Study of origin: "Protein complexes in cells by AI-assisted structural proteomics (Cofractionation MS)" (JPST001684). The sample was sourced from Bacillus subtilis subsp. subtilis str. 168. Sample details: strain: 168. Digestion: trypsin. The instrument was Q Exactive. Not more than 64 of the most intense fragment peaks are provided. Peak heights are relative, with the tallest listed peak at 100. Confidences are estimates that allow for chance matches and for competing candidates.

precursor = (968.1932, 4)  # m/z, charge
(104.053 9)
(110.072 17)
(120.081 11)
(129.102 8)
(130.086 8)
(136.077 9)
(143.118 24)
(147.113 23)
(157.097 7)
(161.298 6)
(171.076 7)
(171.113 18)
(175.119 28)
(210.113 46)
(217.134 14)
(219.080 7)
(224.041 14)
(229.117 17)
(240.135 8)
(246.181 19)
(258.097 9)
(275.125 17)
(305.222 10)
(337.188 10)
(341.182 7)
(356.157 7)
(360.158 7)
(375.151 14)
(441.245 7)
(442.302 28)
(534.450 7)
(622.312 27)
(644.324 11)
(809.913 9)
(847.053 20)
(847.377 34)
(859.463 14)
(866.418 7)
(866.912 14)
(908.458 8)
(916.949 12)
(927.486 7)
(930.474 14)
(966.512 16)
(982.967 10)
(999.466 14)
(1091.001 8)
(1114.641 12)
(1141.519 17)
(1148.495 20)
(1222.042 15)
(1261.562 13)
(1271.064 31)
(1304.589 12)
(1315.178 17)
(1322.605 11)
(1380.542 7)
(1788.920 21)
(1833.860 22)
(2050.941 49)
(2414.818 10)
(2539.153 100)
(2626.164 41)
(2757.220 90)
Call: GLSTADVSPNGIMSPFDESMTSLN(-17.03)LYHDGIDFYHR (35%); or anything else (65%)
Neutral mass: 3868.744 Da
Annotated peaks: 104.053 (imm M), 110.072 (imm H), 120.081 (imm F), 136.077 (imm Y), 143.118 (a2), 171.113 (b2), 175.119 (y1), 240.135 (b3-H2O), 341.182 (b4-H2O), 356.157 (int SPNG), 360.158 (int PFD), 375.151 (int STAD), 622.312 (y4), 644.324 (b7), 847.377 (y21^3), 866.912 (y14^2), 982.967 (y16^2), 999.466 (b11), 1091.001 (y18^2), 1141.519 (y9-H2O), 1148.495 (y19^2), 1222.042 (y20^2), 1261.562 (y21-H2O^2), 1304.589 (y10-H2O), 1322.605 (y10), 1833.860 (y15)